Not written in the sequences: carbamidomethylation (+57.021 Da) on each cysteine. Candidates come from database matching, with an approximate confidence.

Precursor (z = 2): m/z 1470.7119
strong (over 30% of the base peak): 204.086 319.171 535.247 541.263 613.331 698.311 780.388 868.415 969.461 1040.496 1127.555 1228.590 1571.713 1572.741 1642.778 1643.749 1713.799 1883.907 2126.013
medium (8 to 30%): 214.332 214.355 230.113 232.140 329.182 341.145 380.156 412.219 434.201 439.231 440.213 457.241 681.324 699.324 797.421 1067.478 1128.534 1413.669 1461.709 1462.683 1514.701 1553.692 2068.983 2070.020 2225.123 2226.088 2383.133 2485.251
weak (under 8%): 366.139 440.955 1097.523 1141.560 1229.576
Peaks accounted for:
- 232.140: y2
- 319.171: y3
- 434.201: y4
- 535.247: y5
- 698.311: y6
- 868.415: y8
- 969.461: y9
- 1040.496: y10
- 1228.590: y12
- 1413.669: y14
- 1514.701: y15
- 1571.713: y16
- 1642.778: y17
- 1713.799: y18
- 1883.907: y20
- 2068.983: y22
- 2126.013: y23
- 2383.133: y26
- 230.113: b2
- 457.241: b5
- 1553.692: y16-H2O
- 341.145: b4-NH3
- 439.231: b5-H2O
- 440.213: b5-NH3
- 541.263: b6-NH3
- 699.324: b8-NH3
- 797.421: b9-H2O
- 1097.523: b13-NH3
- 2226.088: b26-NH3
- 1461.709: p-H2O^2
- 329.182: internal-TAGV
Peptide call: QTAGVTGTVGGQGIAAGTGQTSATGIYTDSGR (99%)
Modified residues: none; Cleavages seen: 20 of 31; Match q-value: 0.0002; Precursor neutral mass: 2939.409 Da; Residues whose order the peaks leave open: Q1-T2, A3-V5, G7-V9, G11-Q12, G13-I14, G19-Q20, T21-S22, G25-I26, G31-R32

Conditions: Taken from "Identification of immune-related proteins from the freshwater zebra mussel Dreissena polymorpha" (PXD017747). Derived from Dreissena polymorpha. Digested with trypsin. Which instrument? Q Exactive HF.